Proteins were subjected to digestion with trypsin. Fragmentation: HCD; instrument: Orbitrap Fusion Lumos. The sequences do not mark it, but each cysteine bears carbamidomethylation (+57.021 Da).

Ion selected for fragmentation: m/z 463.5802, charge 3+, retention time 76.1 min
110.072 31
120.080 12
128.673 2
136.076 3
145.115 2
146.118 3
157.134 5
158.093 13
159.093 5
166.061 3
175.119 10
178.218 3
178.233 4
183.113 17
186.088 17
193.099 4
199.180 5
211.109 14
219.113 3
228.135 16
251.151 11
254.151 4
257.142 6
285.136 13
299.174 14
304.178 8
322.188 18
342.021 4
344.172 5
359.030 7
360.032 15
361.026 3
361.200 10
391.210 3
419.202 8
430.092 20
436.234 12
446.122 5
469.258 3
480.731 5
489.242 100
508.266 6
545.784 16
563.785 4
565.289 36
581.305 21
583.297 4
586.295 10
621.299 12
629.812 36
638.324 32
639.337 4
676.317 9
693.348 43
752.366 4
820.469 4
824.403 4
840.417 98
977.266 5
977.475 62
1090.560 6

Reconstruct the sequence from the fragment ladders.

For precursor m/z 463.5802 and charge 3+: neutral mass 1387.719 Da.

Starting from water plus a proton (19.018), the y series reads from the C-terminus:
y1 175.119: +156.101 = R
y2 361.200: +186.081 = W
y3 508.266: +147.066 = F
y4 565.289: +57.023 = G
y5 693.348: +128.059 = Q
y6 840.417: +147.069 = F
y7 977.475: +137.058 = H
y8 1090.560: +113.085 = L/I
Going from the last y ion to the whole peptide (MH+): 298.17 = a gap, left open

Start at 1.007 (a proton) and follow the b series from the N-terminus:
b2 228.135: +227.128 = tentatively A + R, or L/I + N, or Q + V, order unknown
b3 299.174: +71.039 = A

What the steps support is [227.128]ALHFQGFWR; they leave the rest open. L is written for L/I.

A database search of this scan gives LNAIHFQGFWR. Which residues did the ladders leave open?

Gap 227.128 -> LN (227.127)
The peptide's calculated mass is 1387.715 Da.

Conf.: 0.99
Peak labels: imm(H) at 110.07 | imm(F) at 120.08 | y1-NH3 at 158.09 | imm(W) at 159.09 | y1 at 175.12 | int NA at 186.09 | b2-NH3 at 211.11 | b2 at 228.14 | int IH at 251.15 | int HF-CO at 257.14 | int HF at 285.14 | b3 at 299.17 | int AIH at 322.19 | y2-NH3 at 344.17 | y2 at 361.20 | int NAIH at 436.23 | int AIHF at 469.26 | y7-NH3++ at 480.73 | y7++ at 489.24 | y3 at 508.27 | y8++ at 545.78 | y4 at 565.29 | y9++ at 581.31 | y10-NH3++ at 629.81 | y10++ at 638.32 | y5-NH3 at 676.32 | y5 at 693.35 | y6 at 840.42 | y7 at 977.48 | y8 at 1090.56